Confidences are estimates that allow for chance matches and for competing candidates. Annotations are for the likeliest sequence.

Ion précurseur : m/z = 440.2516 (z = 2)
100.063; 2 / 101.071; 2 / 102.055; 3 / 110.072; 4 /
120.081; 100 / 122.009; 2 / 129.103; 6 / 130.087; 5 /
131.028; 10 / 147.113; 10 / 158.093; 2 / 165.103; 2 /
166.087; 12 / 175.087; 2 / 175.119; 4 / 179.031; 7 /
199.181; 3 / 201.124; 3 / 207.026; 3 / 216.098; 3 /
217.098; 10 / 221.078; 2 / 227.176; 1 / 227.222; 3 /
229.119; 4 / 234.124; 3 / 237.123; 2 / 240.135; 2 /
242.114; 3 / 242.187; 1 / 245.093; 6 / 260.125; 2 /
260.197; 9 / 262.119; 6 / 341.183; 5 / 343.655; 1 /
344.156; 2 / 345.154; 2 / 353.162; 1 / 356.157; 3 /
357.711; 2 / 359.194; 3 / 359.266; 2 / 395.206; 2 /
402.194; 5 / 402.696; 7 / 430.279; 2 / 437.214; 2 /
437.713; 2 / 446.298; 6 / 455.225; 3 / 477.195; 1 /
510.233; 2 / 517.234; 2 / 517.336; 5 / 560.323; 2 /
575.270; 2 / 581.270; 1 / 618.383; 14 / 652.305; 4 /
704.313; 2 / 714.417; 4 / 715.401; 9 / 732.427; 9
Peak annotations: 147.113 is y1 +K | 260.197 is y2 +I | 359.266 is y3 +V | 446.298 is y4 +S | 517.336 is y5 +A | 618.383 is y6 +T | 732.427 is y7 +N | 262.119 is b2 +FN | 129.103 is y1-18 | 130.087 is y1-17 | 242.187 is y2-18 | 714.417 is y7-18 | 715.401 is y7-17 | 357.711 is y7-18^2 | 245.093 is b2-17 | 345.154 is b3-18 | 234.124 is a2 | 216.098 is int. NT | 242.114 is int. TAS-18 | 260.125 is int. TAS | 359.194 is int. TASV | 120.081 is imm. F
Suggested sequence: FNTASVIK
Conf.: high
Other candidates: nothing close
PTMs: none
Cleavages seen: 7 of 7
Protein match: 116 kDa U5 small nuclear ribonucleoprotein component isoform X1 (eftud2, A0AC58IHT3)
Neutral mass: 878.489 Da

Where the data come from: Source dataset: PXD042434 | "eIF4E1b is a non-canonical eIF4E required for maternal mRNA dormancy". Sample from Danio rerio. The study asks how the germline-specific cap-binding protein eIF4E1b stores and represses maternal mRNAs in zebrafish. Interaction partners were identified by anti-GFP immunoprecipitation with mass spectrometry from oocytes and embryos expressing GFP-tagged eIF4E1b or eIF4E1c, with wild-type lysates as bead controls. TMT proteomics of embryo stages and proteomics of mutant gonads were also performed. The digestion used trypsin. Ion dissociation was performed by HCD.